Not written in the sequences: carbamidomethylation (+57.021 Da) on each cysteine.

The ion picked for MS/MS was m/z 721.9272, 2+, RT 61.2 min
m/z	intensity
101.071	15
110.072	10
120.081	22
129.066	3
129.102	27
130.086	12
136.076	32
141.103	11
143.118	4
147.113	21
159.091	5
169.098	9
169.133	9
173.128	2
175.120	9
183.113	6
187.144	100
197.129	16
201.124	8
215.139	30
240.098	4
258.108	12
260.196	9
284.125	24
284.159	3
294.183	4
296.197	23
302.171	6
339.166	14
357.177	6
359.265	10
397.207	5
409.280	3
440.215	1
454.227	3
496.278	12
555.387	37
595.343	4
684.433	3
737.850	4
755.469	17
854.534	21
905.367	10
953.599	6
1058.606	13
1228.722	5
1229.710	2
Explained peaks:
- y_1 +K, 147.113
- y_2 +I, 260.196
- y_3 +V, 359.265
- y_5 +PV, 555.387
- y_6 +E, 684.433
- y_7 +A, 755.469
- y_8 +V, 854.534
- y_9 +V, 953.599
- y_12 +SST, 1228.722
- b_2 +TL, 215.139
- b_3 +S, 302.171
- y_1-H2O, 129.102
- y_1-NH3, 130.086
- b_2-H2O, 197.129
- b_3-H2O, 284.159
- a_2, 187.144
- internal-LS-CO, 173.128
- internal-LS-H2O, 183.113
- internal-LS, 201.124
- internal-PVV, 296.197
- internal-VAEP, 397.207
- internal-PVVI, 409.280
Leading candidate: TLSSTVVAEPVVIK
Confidence: 99%
Monoisotopic mass: 1441.8392 Da; Cleavages seen: 10 of 13; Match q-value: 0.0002; Measured neutral mass: 1441.840 Da; Residues whose order the peaks leave open: T1-L2, S4-T5, P10-V11

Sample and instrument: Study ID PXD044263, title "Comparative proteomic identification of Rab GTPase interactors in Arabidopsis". The sample is from Arabidopsis thaliana. Recorded for this sample: strain: Col-0; material: roots; treatment: naphthyl acetic acid; dose: 5 µM; time: 3 days after treatment (17 days growth); medium: 0.3x Murashige and Skoog, 1% sucrose, liquid; extract: anti-GFP co-immunoprecipitation of crosslinked microsomes. The peptides come from proteins digested with trypsin. Acquisition instrument: Q Exactive.